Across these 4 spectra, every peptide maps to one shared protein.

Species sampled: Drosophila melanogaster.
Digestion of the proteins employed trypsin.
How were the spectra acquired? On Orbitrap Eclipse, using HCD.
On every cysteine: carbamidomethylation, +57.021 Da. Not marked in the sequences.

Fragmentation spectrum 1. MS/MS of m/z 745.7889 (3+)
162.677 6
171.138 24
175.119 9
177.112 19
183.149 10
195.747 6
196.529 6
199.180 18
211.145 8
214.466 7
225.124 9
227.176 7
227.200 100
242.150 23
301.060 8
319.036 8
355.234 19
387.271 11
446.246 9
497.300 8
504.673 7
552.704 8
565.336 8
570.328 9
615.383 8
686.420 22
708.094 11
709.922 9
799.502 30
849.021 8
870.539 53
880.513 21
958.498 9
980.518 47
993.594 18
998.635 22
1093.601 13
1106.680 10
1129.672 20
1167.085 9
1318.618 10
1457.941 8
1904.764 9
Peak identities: 175.119 = y1, 183.149 = a2, 199.180 = int(LL-CO), 211.145 = b2, 227.176 = int(LL), 387.271 = y3, 497.300 = b9²⁺, 565.336 = y10²⁺, 615.383 = y5, 686.420 = y6, 708.094 = y19³⁺, 709.922 = b13-H2O²⁺, 799.502 = y7, 849.021 = y15²⁺, 870.539 = y8, 880.513 = b8, 993.594 = b9, 998.635 = y9, 1106.680 = b10, 1129.672 = y10
Putative peptide: LPAKEVELLIMKALALDLVR
P(correct): 99%
Other possibilities: -

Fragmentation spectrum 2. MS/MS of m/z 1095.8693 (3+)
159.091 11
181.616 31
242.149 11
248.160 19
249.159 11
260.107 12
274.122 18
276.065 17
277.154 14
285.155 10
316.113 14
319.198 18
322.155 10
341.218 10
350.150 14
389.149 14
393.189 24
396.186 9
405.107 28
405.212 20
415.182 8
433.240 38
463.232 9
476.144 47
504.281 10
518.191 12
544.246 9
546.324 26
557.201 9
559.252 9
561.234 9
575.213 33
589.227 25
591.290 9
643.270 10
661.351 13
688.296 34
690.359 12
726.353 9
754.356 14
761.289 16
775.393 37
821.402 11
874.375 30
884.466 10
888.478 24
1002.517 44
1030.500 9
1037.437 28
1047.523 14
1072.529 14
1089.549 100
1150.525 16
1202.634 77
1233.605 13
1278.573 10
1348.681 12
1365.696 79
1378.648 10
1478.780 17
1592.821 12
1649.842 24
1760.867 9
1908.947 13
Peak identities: 159.091 = immonium W, 242.149 = int(LQ), 248.160 = y2, 249.159 = int(YL-CO), 260.107 = int(MQ), 274.122 = b2, 276.065 = int(CD), 277.154 = int(YL), 285.155 = int(GNL), 316.113 = int(DEA), 319.198 = y3, 322.155 = int(WY-CO), 341.218 = int(LQV), 350.150 = int(WY), 389.149 = b3, 405.107 = int(CDE), 405.212 = int(YLQ), 415.182 = int(DEAV), 433.240 = y4, 463.232 = int(WYL), 476.144 = int(CDEA), 504.281 = int(YLQV), 518.191 = b4, 546.324 = y5, 561.234 = a5, 589.227 = b5, 591.290 = int(WYLQ), 661.351 = y6, 688.296 = b6, 775.393 = y7, 874.375 = b7, 888.478 = y8, 1002.517 = y9, 1037.437 = b8, 1072.529 = y10-NH3, 1089.549 = y10, 1150.525 = b9, 1202.634 = y11, 1278.573 = b10, 1348.681 = y12-NH3, 1365.696 = y12, 1478.780 = y13, 1592.821 = y14, 1649.842 = y15, 1760.867 = y16-NH3, 1908.947 = y17
Putative peptide: ICDEAVWYLQVMQGNLYLSNLNDLNATK
P(correct): 99%
Other possibilities: -

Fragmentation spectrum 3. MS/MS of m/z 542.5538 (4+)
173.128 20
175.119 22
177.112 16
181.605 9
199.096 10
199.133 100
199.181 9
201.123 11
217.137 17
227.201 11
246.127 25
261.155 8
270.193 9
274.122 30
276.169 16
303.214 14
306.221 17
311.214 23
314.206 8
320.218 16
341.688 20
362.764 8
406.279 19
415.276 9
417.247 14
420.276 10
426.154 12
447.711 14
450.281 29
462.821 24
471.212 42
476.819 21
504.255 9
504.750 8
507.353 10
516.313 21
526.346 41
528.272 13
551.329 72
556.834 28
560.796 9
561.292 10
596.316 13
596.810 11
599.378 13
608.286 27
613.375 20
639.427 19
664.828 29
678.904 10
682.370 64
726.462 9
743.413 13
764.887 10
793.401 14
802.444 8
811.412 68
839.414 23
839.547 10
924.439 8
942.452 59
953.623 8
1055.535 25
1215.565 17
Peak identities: 173.128 = int(IS-CO), 175.119 = y1, 201.123 = int(IS), 246.127 = int(LC-CO), 270.193 = b2, 274.122 = int(LC), 276.169 = y4²⁺, 303.214 = y2, 311.214 = b5-H2O²⁺, 314.206 = int(ISL), 320.218 = b5²⁺, 341.688 = y5²⁺, 420.276 = b7²⁺, 450.281 = y3, 476.819 = b8²⁺, 526.346 = b4, 528.272 = y8²⁺, 551.329 = y4, 556.834 = b9²⁺, 608.286 = y9²⁺, 613.375 = b10²⁺, 639.427 = b5, 664.828 = y10²⁺, 682.370 = y5, 726.462 = b6, 743.413 = b12²⁺, 764.887 = y12²⁺, 793.401 = y6-H2O, 811.412 = y6, 839.547 = b7, 924.439 = y7-H2O, 942.452 = y7, 1055.535 = y8, 1215.565 = y9
Putative peptide: LRQKISLLCLMEMTFKR
P(correct): 99%
Other possibilities: -

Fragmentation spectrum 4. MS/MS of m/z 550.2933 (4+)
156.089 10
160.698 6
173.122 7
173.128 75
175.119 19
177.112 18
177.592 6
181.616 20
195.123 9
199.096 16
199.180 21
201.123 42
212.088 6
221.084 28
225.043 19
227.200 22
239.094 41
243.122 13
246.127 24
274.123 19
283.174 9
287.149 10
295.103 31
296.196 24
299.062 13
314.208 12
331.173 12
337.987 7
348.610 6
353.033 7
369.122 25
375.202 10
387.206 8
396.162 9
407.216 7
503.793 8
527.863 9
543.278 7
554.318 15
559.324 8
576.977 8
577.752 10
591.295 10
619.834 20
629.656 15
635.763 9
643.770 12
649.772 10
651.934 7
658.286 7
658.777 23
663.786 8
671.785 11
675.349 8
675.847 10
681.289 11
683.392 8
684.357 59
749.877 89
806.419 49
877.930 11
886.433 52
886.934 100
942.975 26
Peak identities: 173.128 = a2, 175.119 = y1, 201.123 = b2, 246.127 = int(LC-CO), 274.123 = int(LC), 296.196 = b3-H2O, 314.208 = b3, 387.206 = int(LLC), 503.793 = y8²⁺, 554.318 = y9²⁺, 591.295 = y14³⁺, 619.834 = y10²⁺, 675.349 = b17³⁺, 675.847 = y11-NH3²⁺, 684.357 = y11²⁺, 749.877 = y12²⁺, 806.419 = y13²⁺, 877.930 = y14-NH3²⁺, 886.433 = y14²⁺, 886.934 = y14²⁺+i, 942.975 = y15²⁺
Putative peptide: ISLLCLMEMTFKRSAIER
P(correct): 99%
Other possibilities: -

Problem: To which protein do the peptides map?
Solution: 26S proteasome non-ATPase regulatory subunit 13 (Rpn9, Q7KMP8).

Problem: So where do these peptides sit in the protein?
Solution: ICDEAVWYLQVMQGNLYLSNLNDLNATK (111-138), LRQKISLLCLMEMTFKR (273-289), ISLLCLMEMTFKRSAIER (277-294), LPAKEVELLIMKALALDLVR (307-326).

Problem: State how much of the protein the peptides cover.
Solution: Coverage: 70 of 382 residues, 18%.